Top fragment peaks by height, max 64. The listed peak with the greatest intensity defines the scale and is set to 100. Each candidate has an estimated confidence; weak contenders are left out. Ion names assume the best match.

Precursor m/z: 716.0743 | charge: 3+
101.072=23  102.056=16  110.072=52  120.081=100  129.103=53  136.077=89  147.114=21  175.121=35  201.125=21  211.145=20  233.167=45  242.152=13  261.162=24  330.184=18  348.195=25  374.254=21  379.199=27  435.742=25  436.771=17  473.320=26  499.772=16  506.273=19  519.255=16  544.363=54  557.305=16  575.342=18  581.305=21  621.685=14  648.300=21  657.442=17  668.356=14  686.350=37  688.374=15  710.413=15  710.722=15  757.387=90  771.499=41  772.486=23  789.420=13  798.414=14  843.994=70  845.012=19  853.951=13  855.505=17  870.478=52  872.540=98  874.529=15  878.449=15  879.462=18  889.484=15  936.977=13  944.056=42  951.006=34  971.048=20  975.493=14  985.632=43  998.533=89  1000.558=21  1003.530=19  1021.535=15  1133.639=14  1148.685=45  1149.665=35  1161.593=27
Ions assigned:
  101.072 imm(Q)
  102.056 imm(E)
  136.077 imm(Y)
  175.121 y1+
  242.152 int(LQ)
  374.254 y3+
  379.199 b7++
  435.742 b8++
  436.771 y8++
  473.320 y4+
  499.772 b9++
  544.363 y5+
  557.305 b5+
  581.305 b10++
  657.442 y6+
  686.350 b6+
  688.374 b12++
  710.413 p-NH3+++
  757.387 b7+
  771.499 y7+
  855.505 y8-NH3+
  870.478 b8+
  872.540 y8+
  985.632 y9+
  998.533 b9+
  1148.685 y10+
  1161.593 b10+
Top hit: RGETLEALQYLTNLAVAKR, 99%
Molecular formula: C94H160N28O29
Error: +4.9 ppm
Share of listed intensity explained: 51%
Bond coverage: 13 of 18
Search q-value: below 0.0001
Source protein: RNA-binding protein KhpB (khpB, A0A8S0W1S5)
Protein positions: 107-125
Order not fixed by the main ion series: R1-L5, A17-K18

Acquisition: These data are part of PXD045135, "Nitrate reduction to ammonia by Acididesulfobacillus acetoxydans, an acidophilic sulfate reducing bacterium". Sample source (organism): Acididesulfobacillus acetoxydans. Cells sonicated, proteins reduced, alkylated, captured by protein aggregation capture, trypsin digested, C8 cleanup; nanoLC EASY-nLC1000 C18 50 min gradient, Orbitrap Exploris 480 DDA, MaxQuant LFQ. Sample details: strain: DSM 29876; material: cells; medium: anoxic basal medium with glycerol and yeast extract; time: mid-exponential phase; treatment: nitrate as electron acceptor (20 mM nitrate). Digestion protease: trypsin. Measured on Orbitrap Exploris 480 (HCD).